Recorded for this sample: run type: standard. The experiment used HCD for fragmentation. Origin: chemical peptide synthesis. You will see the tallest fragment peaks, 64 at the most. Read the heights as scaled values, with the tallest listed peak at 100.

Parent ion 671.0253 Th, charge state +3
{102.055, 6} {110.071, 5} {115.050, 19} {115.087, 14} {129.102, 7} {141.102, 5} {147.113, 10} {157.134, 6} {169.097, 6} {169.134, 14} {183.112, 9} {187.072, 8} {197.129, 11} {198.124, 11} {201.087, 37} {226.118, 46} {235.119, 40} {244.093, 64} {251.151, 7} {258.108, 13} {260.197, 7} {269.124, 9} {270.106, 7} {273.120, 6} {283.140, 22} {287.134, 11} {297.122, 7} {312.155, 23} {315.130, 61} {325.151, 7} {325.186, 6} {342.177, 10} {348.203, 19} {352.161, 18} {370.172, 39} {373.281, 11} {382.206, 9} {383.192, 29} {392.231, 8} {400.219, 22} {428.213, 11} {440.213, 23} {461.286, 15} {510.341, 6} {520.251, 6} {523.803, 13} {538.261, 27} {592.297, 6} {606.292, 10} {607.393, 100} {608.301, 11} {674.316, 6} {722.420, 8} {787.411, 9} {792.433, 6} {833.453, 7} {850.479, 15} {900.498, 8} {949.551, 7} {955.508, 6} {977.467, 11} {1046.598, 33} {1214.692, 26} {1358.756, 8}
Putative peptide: GGEALPQGSPAPVQDPHLIK [99%]
PTMs: none
Formula: C89H143N25O28
Precursor neutral mass: 2010.054 Da
Assigned peaks:
102.06,Imm-E
110.07,Imm-H
115.05,b2
129.10,y1-H2O
141.10,internal-PA-CO
147.11,y1
169.10,internal-PA
169.13,internal-PV-CO
187.07,internal-GE
197.13,internal-PV
198.12,internal-PQ-CO
201.09,internal-EA
226.12,internal-PQ
235.12,internal-PH
244.09,b3
251.15,internal-HL
258.11,internal-GEA
260.20,y2
273.12,internal-QGS
283.14,internal-PQG
287.13,a4
297.12,b4-H2O
315.13,b4
325.19,internal-PVQ
348.20,internal-PHL
370.17,internal-PQGS
373.28,y3
400.22,a5
428.21,b5
440.21,internal-PVQD
461.29,internal-PHLI
510.34,y4
523.80,y9++
538.26,internal-PQGSPA
607.39,y5
608.30,internal-PAPVQD
722.42,y6
792.43,y15++
833.45,y7-NH3
850.48,y7
949.55,y8
1046.60,y9
1214.69,y11
1358.76,y13